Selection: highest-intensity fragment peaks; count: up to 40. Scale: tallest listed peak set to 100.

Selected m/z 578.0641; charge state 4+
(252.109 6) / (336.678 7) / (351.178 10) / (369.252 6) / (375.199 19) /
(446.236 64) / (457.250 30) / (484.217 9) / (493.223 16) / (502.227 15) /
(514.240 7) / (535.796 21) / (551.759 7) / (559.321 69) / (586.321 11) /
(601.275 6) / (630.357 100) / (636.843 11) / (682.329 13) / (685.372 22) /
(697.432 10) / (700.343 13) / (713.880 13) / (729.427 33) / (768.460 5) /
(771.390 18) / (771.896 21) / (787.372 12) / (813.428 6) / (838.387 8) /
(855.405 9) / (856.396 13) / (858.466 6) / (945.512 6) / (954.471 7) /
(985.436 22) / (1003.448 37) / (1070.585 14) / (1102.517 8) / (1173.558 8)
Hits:
* VKLVAEGAN[+0.9840]GPTTPEADRILEK (probable, 90%)
PTMs: deamidation on N9
Chemical formula: C100H169N27O35
Monoisotopic mass: 2308.2274 Da
Mass error: -0.1 ppm
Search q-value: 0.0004
From protein: Glu/Leu/Phe/Val dehydrogenase family protein (MXAN_4327, Q1D4C2)
Precursor neutral mass: 2308.227 Da
Residues whose order the peaks leave open: V1-G7, P14-K22
Explained peaks: y9 at 1070.585 | y9²⁺ at 535.796 | y10²⁺ at 586.321 | y11²⁺ at 636.843 | y12²⁺ at 685.372 | y12³⁺ at 457.250 | y13²⁺ at 713.880 | y14²⁺ at 771.390 | b7 at 697.432 | b8 at 768.460 | y14²⁺ isotope at 771.896

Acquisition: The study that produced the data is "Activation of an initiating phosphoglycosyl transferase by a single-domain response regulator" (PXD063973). Taxon: Myxococcus xanthus DK 1622. The sample: strain: DK1622 background; material: cells. The digestion used trypsin. Setup: Orbitrap Exploris 480, HCD.